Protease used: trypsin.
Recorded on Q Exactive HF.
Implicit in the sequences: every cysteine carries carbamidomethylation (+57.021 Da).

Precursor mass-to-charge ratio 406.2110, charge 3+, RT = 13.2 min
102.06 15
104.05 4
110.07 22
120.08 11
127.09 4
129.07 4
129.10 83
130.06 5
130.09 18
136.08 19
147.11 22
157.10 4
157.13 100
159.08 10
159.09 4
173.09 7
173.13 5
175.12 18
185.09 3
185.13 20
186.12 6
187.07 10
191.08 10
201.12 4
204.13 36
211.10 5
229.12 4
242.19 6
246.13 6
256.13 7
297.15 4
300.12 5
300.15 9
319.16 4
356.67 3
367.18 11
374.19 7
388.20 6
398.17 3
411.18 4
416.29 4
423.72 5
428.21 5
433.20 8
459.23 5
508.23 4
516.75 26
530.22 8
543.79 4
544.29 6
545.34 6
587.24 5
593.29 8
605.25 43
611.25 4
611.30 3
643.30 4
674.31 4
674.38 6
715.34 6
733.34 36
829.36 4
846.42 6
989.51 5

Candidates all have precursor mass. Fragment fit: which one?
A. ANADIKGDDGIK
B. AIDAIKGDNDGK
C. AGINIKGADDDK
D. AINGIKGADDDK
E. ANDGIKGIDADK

B = AIDAIKGDNDGK. How many b and y ions match? 1 for A, 13 for B, 2 for C, 3 for D and 1 for E.

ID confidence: high
Annotated peaks: 129.10: y1-H2O, 130.09: y1-NH3, 147.11: y1, 157.13: a2, 159.08: int DA-CO, 185.13: b2, 186.12: y2-H2O, 187.07: int DA, 201.12: int ID-CO, 204.13: y2, 229.12: int ID, 242.19: int IK, 300.15: b3, 319.16: y3, 367.18: y7++, 423.72: y8++, 433.20: y4, 459.23: y9++, 508.23: y10-NH3++, 516.75: y10++, 530.22: y5-H2O, 587.24: y6-H2O, 605.25: y6, 715.34: y7-H2O, 733.34: y7, 846.42: y8
Likely interfering peptide: KPSDIEEIRK (3+), giving 416.29: y3, 428.21: b4, 545.34: y4, 674.38: y5